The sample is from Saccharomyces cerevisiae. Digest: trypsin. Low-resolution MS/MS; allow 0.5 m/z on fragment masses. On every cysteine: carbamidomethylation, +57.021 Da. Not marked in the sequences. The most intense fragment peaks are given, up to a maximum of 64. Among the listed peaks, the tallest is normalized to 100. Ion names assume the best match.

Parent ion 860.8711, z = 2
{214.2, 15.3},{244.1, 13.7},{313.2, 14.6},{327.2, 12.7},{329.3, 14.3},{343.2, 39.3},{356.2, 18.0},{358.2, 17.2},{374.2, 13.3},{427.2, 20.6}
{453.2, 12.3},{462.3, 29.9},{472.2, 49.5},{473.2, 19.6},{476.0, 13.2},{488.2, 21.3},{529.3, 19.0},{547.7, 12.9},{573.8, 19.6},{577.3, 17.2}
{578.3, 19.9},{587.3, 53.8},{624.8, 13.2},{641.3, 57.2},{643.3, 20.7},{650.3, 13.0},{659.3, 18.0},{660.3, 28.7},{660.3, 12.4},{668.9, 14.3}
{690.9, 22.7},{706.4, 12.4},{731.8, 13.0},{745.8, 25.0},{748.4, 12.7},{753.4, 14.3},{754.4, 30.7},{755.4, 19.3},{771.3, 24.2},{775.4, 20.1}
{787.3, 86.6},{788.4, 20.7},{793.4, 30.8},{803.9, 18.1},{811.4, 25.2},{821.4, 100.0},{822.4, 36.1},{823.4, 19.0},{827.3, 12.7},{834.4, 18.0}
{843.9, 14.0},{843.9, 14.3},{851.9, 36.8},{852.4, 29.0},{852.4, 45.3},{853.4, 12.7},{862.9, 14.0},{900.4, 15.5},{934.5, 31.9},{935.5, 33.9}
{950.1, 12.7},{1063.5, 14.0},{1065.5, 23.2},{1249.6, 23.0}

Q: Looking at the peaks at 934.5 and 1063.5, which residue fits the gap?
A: The residue mass of glutamate (E) is 129.0, which matches the gap of 129.0.

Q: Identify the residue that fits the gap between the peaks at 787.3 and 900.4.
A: A difference of 113.1 is observed; it matches leucine or isoleucine (L/I), residue mass 113.1.

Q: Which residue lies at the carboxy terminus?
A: Lysine, written K.

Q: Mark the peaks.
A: b2 at 214.2; y3-H2O at 329.3; b3 at 343.2; y4 at 462.3; b4 at 472.2; b4 13C at 473.2; y5 at 577.3; b5 at 587.3; b6-NH3 at 641.3; y6 at 706.4; y13²⁺ at 754.4; b7 at 787.3; b7 13C at 788.4; y14²⁺ at 811.4; y7 at 821.4; y7 13C at 822.4; parent-H2O²⁺ at 851.9; b8 at 900.4; y8 at 934.5; y9 at 1063.5; y11 at 1249.6

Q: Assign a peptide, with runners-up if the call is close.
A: VNEEDAEIDEDDLSK (almost certain, 99%)

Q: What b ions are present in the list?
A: b2, b3, b4, b5, b7 and b8.